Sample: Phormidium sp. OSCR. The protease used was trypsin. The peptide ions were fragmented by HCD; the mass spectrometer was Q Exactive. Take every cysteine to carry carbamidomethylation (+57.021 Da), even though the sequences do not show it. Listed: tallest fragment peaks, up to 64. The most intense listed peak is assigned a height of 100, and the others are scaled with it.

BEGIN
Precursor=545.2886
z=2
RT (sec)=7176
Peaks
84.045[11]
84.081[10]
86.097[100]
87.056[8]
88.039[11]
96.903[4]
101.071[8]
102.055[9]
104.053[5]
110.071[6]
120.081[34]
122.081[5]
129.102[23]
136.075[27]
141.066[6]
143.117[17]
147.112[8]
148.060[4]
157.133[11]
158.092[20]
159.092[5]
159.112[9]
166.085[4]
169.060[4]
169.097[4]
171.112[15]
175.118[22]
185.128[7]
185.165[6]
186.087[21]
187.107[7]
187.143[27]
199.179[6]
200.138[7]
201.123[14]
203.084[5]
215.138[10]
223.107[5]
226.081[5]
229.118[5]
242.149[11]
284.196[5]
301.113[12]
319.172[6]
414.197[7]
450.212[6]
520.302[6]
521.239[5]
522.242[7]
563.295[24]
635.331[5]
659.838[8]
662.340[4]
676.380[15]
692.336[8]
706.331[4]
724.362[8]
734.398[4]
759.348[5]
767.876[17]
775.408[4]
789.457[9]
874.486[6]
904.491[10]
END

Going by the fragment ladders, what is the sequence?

Given a precursor m/z of 545.2886 and a charge of 2+, the neutral mass equals 1088.563 Da.

y series, read from the C-terminus, starting from water plus a proton (19.018):
y1 175.118: +156.100 = R
y3 319.172: +144.054 = possibly G + S
y4 450.212: +131.040 = M
y5 563.295: +113.083 = L/I
y6 676.380: +113.085 = L/I
y7 789.457: +113.077 = L/I
y8 904.491: +115.034 = D
How far from the last y ion to MH+? 185.08 = possibly A + N, or G + Q

b ions, from the N-terminus, starting at a proton (1.007):
b2 186.087: +185.080 = possibly A + N, or G + Q
b3 301.113: +115.026 = D
b4 414.197: +113.084 = L/I

Sequence with mass gaps: [gap 185.080]DLLLM[gap 144.054]R. L stands for leucine or isoleucine, which have the same mass.

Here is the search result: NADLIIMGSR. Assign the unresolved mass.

185.080 = NA (calculated 185.080)
144.054 = GS (calculated 144.053)
Its calculated mass is 1088.565 Da, and the precursor gives 1088.563.

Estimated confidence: 0.99
Interpreted peaks: imm L/I 86.097, a1 87.056, imm D 88.039, imm M 104.053, a2 158.092, b2-NH3 169.060, y1 175.118, b2 186.087, b3 301.113, y3 319.172, b4 414.197, y4 450.212, y5 563.295, y6 676.380, y7 789.457, y8 904.491